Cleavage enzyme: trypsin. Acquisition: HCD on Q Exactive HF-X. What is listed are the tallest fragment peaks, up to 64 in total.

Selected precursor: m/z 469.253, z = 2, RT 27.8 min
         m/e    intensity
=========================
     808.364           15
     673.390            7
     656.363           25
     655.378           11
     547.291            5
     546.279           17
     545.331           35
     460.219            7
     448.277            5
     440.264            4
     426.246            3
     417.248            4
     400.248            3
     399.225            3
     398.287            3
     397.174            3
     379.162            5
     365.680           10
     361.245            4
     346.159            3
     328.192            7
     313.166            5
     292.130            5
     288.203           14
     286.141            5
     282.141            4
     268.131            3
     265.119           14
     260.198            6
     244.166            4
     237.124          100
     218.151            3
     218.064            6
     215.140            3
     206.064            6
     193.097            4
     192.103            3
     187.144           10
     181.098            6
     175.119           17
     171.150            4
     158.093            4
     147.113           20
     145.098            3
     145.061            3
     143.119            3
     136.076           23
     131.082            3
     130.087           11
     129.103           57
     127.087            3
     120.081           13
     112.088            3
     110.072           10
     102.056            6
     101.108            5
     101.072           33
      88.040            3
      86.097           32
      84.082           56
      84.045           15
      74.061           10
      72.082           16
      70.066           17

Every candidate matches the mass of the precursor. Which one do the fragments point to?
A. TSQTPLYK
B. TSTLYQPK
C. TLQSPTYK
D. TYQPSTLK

D - TYQPSTLK.

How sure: firm
Fragment matches:
70.066 imm(P)
74.061 a1
84.045 imm(Q-NH3)
84.082 imm(K-NH3)
86.097 imm(L/I)
101.072 imm(Q)
101.108 imm(K)
129.103 y1-H2O
130.087 y1-NH3
136.076 imm(Y)
147.113 y1
187.144 int. TL-CO
215.140 int. TL
237.124 a2
260.198 y2
265.119 b2
268.131 int. PST-H2O
286.141 int. PST
292.130 int. YQ
328.192 y6-H2O 2+
361.245 y3
399.225 int. PSTL
448.277 y4
545.331 y5
655.378 y6-H2O
656.363 y6-NH3
673.390 y6